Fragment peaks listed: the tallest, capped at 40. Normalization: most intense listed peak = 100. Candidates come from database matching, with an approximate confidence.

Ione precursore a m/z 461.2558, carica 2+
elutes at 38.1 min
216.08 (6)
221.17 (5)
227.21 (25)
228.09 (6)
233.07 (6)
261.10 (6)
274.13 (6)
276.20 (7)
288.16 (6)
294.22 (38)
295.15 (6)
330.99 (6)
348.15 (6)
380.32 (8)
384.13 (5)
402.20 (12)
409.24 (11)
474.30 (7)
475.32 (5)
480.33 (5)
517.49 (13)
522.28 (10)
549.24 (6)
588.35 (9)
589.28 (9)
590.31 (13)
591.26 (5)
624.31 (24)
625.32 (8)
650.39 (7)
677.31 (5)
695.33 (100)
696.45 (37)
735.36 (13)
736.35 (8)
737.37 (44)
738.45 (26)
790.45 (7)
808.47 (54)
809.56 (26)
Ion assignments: 294.22 y_2 +FK | 409.24 y_3 +D | 480.33 y_4 +A | 624.31 y_6 +GS | 695.33 y_7 +A | 808.47 y_8 +L | 227.21 b_2 +IL | 276.20 y_2-18 | 549.24 y_5-18 | 677.31 y_7-18 | 790.45 y_8-18 | 625.32 y_6 isotope | 696.45 y_7 isotope | 809.56 y_8 isotope
Candidates, best first:
1) ILAGSADFK - confident, 99%
Modified residues: none
Monoisotopic mass: 920.4967 Da
Precursor mass error: +0.3 ppm
Backbone bonds with an ion: 6 of 8
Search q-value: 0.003
Measured neutral mass: 920.497 Da
Residues the ladder does not order: G4-S5, F8-K9

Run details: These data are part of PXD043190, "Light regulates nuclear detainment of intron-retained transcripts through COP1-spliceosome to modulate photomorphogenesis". Biological source: Arabidopsis thaliana. Sample conditions: genotype: DCS5 overexpression (YFP tag); treatment: immunoprecipitation bait DCS5 (YFP tag). Digestion protease: trypsin. How were the spectra acquired? On Orbitrap Fusion, using HCD. Fragment tolerance: 0.5 m/z.